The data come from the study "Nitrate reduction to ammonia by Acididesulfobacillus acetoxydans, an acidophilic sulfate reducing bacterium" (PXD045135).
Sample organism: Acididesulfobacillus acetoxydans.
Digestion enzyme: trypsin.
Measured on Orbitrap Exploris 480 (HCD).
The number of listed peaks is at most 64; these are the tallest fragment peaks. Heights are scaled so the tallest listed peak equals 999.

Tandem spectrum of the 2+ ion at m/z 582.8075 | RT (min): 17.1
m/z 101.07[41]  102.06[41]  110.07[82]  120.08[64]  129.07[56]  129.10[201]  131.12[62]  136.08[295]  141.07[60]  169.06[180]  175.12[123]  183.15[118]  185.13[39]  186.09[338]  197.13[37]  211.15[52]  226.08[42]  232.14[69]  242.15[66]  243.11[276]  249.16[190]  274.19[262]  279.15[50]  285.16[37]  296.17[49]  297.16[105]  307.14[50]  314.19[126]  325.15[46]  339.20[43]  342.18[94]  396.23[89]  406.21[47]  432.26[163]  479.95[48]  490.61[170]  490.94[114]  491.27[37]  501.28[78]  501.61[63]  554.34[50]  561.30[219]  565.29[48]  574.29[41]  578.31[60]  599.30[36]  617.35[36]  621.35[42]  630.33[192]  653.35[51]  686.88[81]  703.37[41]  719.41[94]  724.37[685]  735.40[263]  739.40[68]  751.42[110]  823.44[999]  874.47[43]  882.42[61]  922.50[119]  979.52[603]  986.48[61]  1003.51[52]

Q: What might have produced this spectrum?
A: GQGVVYESIGR (very strong)

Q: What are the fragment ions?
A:
ion	m/z
imm Q	101.07
imm E	102.06
imm Y	136.08
b2-NH3	169.06
y1	175.12
b2	186.09
b3-NH3	226.08
y2	232.14
b3	243.11
a4	314.19
b4-NH3	325.15
b4	342.18
y4	432.26
y5	561.30
parent-NH3 2+	574.29
y6	724.37
y7	823.44
y8	922.50
y9	979.52

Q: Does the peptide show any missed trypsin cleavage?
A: Count: 0.